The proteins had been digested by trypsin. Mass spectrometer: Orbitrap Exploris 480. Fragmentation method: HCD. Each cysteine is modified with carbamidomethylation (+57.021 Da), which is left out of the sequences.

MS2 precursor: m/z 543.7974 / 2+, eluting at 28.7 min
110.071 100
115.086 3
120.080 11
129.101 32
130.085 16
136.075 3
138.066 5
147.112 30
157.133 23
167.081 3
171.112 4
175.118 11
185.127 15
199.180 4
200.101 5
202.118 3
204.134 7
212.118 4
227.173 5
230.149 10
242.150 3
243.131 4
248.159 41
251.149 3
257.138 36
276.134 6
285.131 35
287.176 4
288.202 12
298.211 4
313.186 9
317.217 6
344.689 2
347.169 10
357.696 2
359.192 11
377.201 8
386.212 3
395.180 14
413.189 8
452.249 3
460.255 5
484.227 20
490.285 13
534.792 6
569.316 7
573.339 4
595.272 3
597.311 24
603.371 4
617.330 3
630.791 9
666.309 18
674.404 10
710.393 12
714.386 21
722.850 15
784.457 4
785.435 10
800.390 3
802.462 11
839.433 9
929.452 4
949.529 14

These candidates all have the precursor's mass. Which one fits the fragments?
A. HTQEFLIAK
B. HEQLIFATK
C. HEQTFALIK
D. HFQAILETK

It is D, HFQAILETK. Count of matched b and y ions: 2 for A, 4 for B, 2 for C and 14 for D.

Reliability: confident
Annotation:
mz,ion
110.07,Imm-H
248.16,y2
257.14,a2
285.13,b2
129.10,y1-18
147.11,y1
597.31,b5
157.13,AI-28 internal
484.23,b4
130.09,y1-17
185.13,AI internal
395.18,b3-18
949.53,y8
490.29,y4
710.39,b6
120.08,Imm-F
802.46,y7
359.19,y3-18
674.40,y6
785.44,y7-17
347.17,FQA internal
230.15,y2-18
839.43,b7
313.19,QAI internal
413.19,b3
377.20,y3
569.32,a5
276.13,FQ internal
534.79,precursor-18^2
460.26,FQAI internal
227.17,IL internal
200.10,QA internal
243.13,LE internal
298.21,AIL internal
784.46,y7-18
603.37,y5
199.18,IL-28 internal